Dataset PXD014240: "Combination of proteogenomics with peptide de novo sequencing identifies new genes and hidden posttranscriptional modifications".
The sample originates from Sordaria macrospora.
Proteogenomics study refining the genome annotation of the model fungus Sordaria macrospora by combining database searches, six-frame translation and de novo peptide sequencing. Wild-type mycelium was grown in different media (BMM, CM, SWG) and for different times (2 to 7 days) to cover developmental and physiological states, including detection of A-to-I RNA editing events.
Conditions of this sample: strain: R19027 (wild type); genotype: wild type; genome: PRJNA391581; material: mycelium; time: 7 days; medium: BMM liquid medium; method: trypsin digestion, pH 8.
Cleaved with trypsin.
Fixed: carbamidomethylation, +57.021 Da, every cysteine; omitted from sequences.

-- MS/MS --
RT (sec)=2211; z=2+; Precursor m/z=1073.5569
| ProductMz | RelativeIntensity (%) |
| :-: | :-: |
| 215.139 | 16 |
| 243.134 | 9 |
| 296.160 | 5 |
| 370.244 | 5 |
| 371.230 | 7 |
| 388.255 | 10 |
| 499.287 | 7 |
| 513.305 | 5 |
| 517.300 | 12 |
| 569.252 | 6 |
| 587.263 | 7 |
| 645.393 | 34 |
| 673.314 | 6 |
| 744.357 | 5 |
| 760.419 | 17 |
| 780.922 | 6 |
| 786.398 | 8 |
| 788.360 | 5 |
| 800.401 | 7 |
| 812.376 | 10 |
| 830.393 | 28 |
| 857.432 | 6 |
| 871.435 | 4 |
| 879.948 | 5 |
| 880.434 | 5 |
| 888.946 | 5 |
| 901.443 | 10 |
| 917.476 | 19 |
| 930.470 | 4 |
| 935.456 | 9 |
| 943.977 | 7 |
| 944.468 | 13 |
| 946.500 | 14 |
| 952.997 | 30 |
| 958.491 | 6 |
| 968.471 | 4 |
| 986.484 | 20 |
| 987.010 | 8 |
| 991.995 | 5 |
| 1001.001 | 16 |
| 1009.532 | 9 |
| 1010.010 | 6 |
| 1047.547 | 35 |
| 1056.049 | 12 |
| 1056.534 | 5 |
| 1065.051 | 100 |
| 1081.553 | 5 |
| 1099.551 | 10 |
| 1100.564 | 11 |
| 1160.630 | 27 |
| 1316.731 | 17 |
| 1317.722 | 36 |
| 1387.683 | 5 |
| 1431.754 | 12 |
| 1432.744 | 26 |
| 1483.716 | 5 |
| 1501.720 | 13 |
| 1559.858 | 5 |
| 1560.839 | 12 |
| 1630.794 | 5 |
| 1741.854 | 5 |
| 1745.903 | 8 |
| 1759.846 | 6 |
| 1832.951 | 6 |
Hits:
1) EIASGEKDGVITWDKEQIK (confidence 0.99)
Modified residues: none
Mass error: +1.8 ppm
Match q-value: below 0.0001
Protein: HMA domain-containing protein (SMACR_08246, A0A8S8ZQ87)
Location: 73-91
Organism: Sordaria macrospora
Observed mass: 2145.099 Da
Peak annotations: 388.255 y3 +QIK, 517.300 y4 +E, 645.393 y5 +K, 760.419 y6 +D, 946.500 y7 +W, 1047.547 y8 +T, 1160.630 y9 +I, 1316.731 y11 +GV, 1431.754 y12 +D, 1559.858 y13 +K, 1745.903 y15 +GE, 1832.951 y16 +S, 243.134 b2 +EI, 587.263 b6, 830.393 b8 +KD, 986.484 b10 +GV, 1099.551 b11 +I, 1501.720 b14 +TWD, 879.948 b16^2 +KE, 943.977 b17^2 +Q, 370.244 y3-H2O, 371.230 y3-NH3, 499.287 y4-H2O, 296.160 b3-H2O, 569.252 b6-H2O, 812.376 b8-H2O, 968.471 b10-H2O, 1081.553 b11-H2O, 1483.716 b14-H2O, 1741.854 b16-NH3, 871.435 b16-NH3^2, 935.456 b17-NH3^2, 991.995 b18-NH3^2, 215.139 a2, 958.491 a10, 1065.051 prec-NH3^2